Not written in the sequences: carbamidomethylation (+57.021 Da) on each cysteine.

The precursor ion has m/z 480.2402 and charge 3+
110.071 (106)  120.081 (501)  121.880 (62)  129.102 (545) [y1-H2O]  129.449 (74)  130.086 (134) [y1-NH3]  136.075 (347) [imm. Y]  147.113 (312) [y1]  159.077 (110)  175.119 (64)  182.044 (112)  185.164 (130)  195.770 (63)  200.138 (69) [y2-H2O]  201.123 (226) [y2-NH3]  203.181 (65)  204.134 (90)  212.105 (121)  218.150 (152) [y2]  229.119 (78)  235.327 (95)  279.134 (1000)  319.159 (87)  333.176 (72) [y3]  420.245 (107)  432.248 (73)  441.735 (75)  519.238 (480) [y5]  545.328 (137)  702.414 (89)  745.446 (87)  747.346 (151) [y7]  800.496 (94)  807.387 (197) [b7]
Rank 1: SKAEYLDIADDAK (99%)
Mods: none | Elemental formula: C62H99N15O24 | Monoisotopic mass: 1437.6987 Da | Mass error: +0.0 ppm | Bonds covered: 6 of 12 | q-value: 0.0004 | Source protein: DUF3347 domain-containing protein (Fjoh_3067, A5FFC9) | Taxon: Flavobacterium johnsoniae | Observed mass: 1437.699 Da | Order not shown by the fragments: S1-L6, A9-D10

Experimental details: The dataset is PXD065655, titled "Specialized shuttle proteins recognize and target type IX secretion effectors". The sample is from Flavobacterium johnsoniae. Experimental condition: strain: CJ1827 (streptomycin-resistant derivative of ATCC 17061); material: cell lysate; medium: Casitone Yeast Extract (CYE); extract: anti-GFP co-immunoprecipitation after DSSO cross-linking. Cleaved with trypsin. The instrument in this experiment was Q Exactive Plus. The software merged each recognised isotope cluster into one peak at charge 1.